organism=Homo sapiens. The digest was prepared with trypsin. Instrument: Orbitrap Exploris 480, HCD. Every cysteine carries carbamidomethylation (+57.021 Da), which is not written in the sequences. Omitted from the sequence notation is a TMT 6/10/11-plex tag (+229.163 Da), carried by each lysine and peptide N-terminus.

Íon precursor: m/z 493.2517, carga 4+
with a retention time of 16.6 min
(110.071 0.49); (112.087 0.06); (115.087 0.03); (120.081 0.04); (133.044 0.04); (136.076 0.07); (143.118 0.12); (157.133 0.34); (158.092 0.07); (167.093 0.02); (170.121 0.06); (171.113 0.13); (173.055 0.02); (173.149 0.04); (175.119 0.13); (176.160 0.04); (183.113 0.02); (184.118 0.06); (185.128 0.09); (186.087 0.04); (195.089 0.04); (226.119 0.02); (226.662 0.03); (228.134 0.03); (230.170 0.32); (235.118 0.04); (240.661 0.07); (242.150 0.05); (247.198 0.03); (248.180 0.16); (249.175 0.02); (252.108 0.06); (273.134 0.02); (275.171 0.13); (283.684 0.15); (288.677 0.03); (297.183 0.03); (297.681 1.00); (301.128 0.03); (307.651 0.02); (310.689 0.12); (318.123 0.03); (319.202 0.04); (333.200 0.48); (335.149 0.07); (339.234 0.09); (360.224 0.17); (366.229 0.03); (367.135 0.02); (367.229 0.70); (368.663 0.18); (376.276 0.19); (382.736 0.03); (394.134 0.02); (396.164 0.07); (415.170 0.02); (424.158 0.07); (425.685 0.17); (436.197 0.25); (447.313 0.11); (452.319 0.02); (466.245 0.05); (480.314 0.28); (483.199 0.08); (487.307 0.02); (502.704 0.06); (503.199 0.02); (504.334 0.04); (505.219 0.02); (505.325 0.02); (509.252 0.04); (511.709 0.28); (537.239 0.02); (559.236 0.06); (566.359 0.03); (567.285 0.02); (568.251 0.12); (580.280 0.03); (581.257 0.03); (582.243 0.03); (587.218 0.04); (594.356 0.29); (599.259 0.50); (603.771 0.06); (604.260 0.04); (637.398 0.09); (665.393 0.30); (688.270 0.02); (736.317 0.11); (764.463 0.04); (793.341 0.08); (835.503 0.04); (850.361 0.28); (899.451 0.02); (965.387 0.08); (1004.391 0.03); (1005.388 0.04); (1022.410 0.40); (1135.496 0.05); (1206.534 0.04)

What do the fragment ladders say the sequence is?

The neutral mass is 1968.978 Da for the 4+ precursor at m/z 493.2517.

y ladder (C-terminus first), start = water + proton (19.018):
y1 175.119: +156.101 = R
y2 335.149: +160.030 = C(+57.02)
y3 436.197: +101.048 = T
y4 599.259: +163.062 = Y
y5 736.317: +137.058 = H
y6 793.341: +57.024 = G
y7 850.361: +57.020 = G
y8 965.387: +115.026 = D
y9 1022.410: +57.023 = G
y10 1135.496: +113.086 = L/I
y11 1206.534: +71.038 = A
Beyond the last y ion, up to the whole peptide (MH+): 763.45 = residues not identified by this step

Starting from a proton (1.007), the b series reads from the N-terminus:
b1 367.229: +366.222 = H with the terminal +229.16
b2 480.314: +113.085 = L/I
b3 594.356: +114.042 = N
b4 665.393: +71.037 = A
b5 764.463: +99.070 = V
b6 835.503: +71.040 = A

Record: peptide HLNAVALGDGGHYTCR, matched; mass 1968.979 Da, calculated. The masses do not tell L from I, so that choice is not read from the ladders.

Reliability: 99%
Ion assignments: {"y1": 175.12, "y2": 335.15, "y3": 436.20, "y4": 599.26, "y5": 736.32, "y5^2": 368.66, "y6": 793.34, "y7": 850.36, "y7^2": 425.69, "y8": 965.39, "y8^2": 483.20, "y9": 1022.41, "y9^2": 511.71, "y10": 1135.50, "y10^2": 568.25, "y11": 1206.53, "y11^2": 603.77, "b1": 367.23, "b1^2": 184.12, "b2": 480.31, "b2^2": 240.66, "b3": 594.36, "b3^2": 297.68, "b4": 665.39, "b4^2": 333.20, "b5": 764.46, "b5^2": 382.74, "b6": 835.50, "y1-17": 158.09, "y2-17": 318.12, "y9-18": 1004.39, "y9-17": 1005.39, "y9-18^2": 502.70, "y9-17^2": 503.20, "b3-18^2": 288.68, "a1": 339.23, "a2": 452.32, "a3": 566.36, "a4": 637.40, "int. AV-28": 143.12, "int. AL-28": 157.13, "int. GH-28": 167.09, "int. AV": 171.11, "int. GD": 173.06, "int. AL": 185.13, "int. NA": 186.09, "int. GH": 195.09, "int. LN": 228.13, "int. AVA": 242.15, "int. GGH": 252.11, "int. HY-28": 273.13, "int. HY": 301.13, "int. DGGH": 367.14, "int. GGHY": 415.17, "Imm-H": 110.07, "Imm-R-17": 112.09, "Imm-C(cam)": 133.04, "Imm-Y": 136.08, "whole tag": 230.17}